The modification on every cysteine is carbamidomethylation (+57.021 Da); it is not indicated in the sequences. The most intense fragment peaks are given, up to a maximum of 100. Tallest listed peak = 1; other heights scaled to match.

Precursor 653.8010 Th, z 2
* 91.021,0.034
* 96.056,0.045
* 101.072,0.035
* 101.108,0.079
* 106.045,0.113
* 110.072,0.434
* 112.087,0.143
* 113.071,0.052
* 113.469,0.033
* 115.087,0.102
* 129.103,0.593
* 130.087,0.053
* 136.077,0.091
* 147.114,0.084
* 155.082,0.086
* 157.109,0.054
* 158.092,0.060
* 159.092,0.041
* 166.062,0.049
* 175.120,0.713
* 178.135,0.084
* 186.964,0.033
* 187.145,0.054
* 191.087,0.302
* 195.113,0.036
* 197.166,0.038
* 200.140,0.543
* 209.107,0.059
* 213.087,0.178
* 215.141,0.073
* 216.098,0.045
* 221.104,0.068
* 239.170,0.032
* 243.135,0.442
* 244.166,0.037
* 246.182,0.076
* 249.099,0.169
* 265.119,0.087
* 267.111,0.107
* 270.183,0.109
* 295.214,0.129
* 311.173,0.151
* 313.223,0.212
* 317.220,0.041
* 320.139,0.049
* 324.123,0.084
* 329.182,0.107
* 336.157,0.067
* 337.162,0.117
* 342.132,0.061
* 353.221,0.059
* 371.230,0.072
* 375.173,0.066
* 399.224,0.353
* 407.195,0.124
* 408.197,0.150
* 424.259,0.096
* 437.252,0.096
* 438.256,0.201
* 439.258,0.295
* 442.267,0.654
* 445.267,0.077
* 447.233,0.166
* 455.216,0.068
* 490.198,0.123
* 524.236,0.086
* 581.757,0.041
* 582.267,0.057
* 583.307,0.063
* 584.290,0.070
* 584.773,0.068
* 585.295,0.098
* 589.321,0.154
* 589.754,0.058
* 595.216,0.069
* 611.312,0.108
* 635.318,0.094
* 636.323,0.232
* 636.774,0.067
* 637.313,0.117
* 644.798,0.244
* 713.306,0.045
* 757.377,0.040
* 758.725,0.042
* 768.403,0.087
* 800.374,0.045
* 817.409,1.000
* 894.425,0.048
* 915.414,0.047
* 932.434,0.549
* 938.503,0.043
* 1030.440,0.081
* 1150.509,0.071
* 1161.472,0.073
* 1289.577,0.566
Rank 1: KMDDGWENRR
Probability: 99%
Runners-up: none
Mods: none | Chemical formula: C53H83N19O18S | Theoretical neutral mass: 1305.5884 Da | Explained intensity: 26% | Cleavages seen: 6 of 9 | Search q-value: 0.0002 | Species: Streptomyces rimosus | Measured neutral mass: 1305.587 Da
Peak assignments: 101.11: a1, 112.09: imm R-NH3, 157.11: y1-H2O, 158.09: y1-NH3, 159.09: imm W, 175.12: y1, 375.17: b3, 445.27: y3, 490.20: b4, 524.24: y8++, 589.75: y9++, 644.80: precursor-H2O++, 800.37: y6-NH3, 817.41: y6, 915.41: y7-NH3, 932.43: y7, 1030.44: y8-NH3, 1161.47: y9-NH3

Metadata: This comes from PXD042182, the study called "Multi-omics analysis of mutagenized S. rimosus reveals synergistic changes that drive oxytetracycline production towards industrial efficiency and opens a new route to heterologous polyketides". The specimen is from Streptomyces rimosus subsp. rimosus. Multi-omics comparison of wild-type Streptomyces rimosus with a classical-mutagenesis oxytetracycline hyperproducer, and a derivative in which the oxytetracycline cluster was deleted, grown in mannitol minimal medium. Label-free proteomes were taken during the oxytetracycline production phase (24 h) in biological triplicates. The runs here are MaxQuant peak-list partitions that each contain spectra from all samples. Sample conditions: material: cells. Protease for the digest: trypsin. Mass spectrometer used: Q Exactive HF. The software merged each recognised isotope cluster into one peak at charge 1.